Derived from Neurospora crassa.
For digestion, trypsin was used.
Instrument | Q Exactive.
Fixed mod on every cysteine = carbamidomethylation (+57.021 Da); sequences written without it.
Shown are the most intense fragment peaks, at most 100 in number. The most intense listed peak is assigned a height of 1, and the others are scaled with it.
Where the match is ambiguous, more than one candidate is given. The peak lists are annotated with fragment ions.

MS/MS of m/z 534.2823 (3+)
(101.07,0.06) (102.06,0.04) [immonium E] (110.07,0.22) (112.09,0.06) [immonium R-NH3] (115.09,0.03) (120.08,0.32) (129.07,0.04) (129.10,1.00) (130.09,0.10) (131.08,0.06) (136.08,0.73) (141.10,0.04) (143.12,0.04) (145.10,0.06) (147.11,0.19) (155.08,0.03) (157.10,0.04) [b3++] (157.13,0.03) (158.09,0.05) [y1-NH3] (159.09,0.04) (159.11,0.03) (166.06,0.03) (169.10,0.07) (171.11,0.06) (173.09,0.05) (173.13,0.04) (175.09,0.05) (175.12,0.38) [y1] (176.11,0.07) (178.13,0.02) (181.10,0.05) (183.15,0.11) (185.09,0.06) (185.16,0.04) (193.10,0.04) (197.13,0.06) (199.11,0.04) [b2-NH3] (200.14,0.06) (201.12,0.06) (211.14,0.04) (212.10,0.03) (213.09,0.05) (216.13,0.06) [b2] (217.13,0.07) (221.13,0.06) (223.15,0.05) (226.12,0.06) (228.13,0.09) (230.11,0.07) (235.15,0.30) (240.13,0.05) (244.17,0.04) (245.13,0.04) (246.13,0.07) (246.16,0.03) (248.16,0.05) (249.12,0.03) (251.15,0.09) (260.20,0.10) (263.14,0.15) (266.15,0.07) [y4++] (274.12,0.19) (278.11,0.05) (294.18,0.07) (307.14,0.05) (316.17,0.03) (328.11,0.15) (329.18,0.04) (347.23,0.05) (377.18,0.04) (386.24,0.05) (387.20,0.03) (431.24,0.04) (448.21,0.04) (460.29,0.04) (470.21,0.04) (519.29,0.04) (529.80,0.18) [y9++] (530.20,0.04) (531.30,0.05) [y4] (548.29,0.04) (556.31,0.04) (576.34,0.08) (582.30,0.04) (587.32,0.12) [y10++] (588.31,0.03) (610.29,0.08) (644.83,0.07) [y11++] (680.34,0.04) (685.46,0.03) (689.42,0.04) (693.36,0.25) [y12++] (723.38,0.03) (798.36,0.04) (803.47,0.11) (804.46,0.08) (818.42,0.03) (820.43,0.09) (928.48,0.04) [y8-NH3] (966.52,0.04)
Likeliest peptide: SKPDDLSVLDEARR
Est. probability: 90%
Molecular formula: C66H113N21O25
Intensity explained: 17%
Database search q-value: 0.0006
Source protein: Casein kinase II subunit beta-1 (ckb-1, Q8TG12)
Position in protein: 271-284
Species: Neurospora crassa
Neutral mass: 1599.825 Da
Order taken from the database: S1-K2, L6-D10, E11-R13